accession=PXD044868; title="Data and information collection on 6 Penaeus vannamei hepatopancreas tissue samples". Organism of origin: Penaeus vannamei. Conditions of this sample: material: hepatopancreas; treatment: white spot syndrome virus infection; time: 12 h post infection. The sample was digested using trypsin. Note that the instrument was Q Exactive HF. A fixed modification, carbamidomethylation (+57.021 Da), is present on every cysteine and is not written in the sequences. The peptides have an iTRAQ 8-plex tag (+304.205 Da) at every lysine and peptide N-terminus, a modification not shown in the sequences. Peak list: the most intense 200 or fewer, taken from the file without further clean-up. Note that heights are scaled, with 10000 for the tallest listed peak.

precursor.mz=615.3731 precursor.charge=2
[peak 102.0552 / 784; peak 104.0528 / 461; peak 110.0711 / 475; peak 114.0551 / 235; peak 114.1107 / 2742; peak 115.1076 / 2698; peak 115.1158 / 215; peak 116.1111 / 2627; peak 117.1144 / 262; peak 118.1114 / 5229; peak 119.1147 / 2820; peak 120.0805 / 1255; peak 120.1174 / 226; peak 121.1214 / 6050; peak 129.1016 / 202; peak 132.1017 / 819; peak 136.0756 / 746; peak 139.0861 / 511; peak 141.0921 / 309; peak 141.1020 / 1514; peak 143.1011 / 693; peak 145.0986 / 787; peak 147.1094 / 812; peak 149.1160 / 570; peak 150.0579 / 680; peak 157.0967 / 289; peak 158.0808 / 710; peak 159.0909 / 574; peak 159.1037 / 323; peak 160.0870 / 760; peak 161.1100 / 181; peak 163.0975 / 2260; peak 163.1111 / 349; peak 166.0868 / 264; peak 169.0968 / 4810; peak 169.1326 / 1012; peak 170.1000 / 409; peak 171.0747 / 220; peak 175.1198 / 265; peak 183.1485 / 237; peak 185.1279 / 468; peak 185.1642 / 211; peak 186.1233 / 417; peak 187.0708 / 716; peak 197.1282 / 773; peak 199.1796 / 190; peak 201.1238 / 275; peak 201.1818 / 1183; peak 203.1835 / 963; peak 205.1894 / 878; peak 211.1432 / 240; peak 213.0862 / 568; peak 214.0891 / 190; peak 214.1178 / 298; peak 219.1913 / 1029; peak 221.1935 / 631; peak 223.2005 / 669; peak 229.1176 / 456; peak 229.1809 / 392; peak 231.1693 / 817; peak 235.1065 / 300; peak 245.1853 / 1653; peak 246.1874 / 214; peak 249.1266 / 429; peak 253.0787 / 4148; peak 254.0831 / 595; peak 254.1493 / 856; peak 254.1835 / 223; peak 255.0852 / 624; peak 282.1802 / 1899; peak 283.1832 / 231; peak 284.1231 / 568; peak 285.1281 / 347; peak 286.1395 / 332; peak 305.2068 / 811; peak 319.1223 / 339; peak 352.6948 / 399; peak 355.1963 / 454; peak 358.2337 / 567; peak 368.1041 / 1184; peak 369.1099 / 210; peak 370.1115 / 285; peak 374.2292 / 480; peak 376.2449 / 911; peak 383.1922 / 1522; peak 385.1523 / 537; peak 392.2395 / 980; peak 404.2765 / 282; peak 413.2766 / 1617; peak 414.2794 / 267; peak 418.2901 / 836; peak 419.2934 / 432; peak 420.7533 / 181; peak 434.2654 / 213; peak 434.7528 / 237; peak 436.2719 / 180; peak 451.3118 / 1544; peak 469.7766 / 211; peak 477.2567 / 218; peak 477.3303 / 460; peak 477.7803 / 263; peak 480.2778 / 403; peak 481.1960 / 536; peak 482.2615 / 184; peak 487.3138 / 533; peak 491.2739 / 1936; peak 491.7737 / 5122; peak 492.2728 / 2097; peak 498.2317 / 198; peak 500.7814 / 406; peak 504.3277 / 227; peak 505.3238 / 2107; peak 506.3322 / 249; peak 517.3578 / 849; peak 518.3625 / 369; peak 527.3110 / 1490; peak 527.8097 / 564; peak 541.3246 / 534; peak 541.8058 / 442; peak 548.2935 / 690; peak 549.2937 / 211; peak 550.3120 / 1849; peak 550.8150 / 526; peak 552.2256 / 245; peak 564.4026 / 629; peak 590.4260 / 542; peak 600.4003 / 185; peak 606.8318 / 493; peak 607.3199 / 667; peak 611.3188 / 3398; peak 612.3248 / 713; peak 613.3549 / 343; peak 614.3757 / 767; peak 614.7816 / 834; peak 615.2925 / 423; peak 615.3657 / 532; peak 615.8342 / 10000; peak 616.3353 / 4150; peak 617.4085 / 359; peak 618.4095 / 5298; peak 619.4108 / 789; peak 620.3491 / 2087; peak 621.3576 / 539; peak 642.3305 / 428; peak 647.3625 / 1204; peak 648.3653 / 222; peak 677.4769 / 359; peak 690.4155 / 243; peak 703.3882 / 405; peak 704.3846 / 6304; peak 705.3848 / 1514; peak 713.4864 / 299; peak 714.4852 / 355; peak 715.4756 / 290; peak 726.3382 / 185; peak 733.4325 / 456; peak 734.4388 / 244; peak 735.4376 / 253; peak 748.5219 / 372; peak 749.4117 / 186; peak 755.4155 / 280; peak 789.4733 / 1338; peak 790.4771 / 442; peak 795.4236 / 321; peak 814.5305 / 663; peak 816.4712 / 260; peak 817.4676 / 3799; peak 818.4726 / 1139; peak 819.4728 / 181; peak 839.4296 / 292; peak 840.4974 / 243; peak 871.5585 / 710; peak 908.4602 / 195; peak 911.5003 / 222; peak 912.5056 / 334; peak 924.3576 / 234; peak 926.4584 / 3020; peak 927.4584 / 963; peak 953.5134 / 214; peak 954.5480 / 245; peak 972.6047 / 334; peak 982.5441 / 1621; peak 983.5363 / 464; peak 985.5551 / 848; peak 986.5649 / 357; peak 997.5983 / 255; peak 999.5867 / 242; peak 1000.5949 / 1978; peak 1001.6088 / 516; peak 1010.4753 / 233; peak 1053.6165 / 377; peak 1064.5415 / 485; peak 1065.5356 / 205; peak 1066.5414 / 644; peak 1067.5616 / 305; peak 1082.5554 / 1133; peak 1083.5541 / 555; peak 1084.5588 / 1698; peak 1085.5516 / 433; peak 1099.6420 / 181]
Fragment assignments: 132.1017 y1 +L | 245.1853 y2 +L | 413.2766 y4 +PA | 376.2449 b1 +A | 491.2739 b2 +D | 548.2935 b3 +G | 647.3625 b4 +V | 704.3846 b5 +G | 817.4676 b6 +I | 985.5551 b8 +PA | 789.4733 a6 | 114.1107 reporter ion | 115.1076 reporter ion | 115.1158 reporter ion | 116.1111 reporter ion | 117.1144 reporter ion | 118.1114 reporter ion | 119.1147 reporter ion | 120.1174 reporter ion | 121.1214 reporter ion | 246.1874 y2 13C | 414.2794 y4 13C | 549.2937 b3 13C | 648.3653 b4 13C | 705.3848 b5 13C | 790.4771 a6 13C | 818.4726 b6 13C | 819.4728 b6 13C2 | 986.5649 b8 13C
Interpretation: ADGVGIPALL
Estimated confidence: secure
Modified residues: only the fixed ones
Molecular formula: C49[13C]7H96N13[15N]O16
Theoretical neutral mass: 1228.7334 Da
Bond coverage: 8 of 9
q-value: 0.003
Source protein: L-fucose mutarotase (C7M84_007732, A0A3R7ST30)
Organism: Penaeus vannamei
Measured neutral mass: 1228.732 Da
Order not shown by the fragments: P7-A8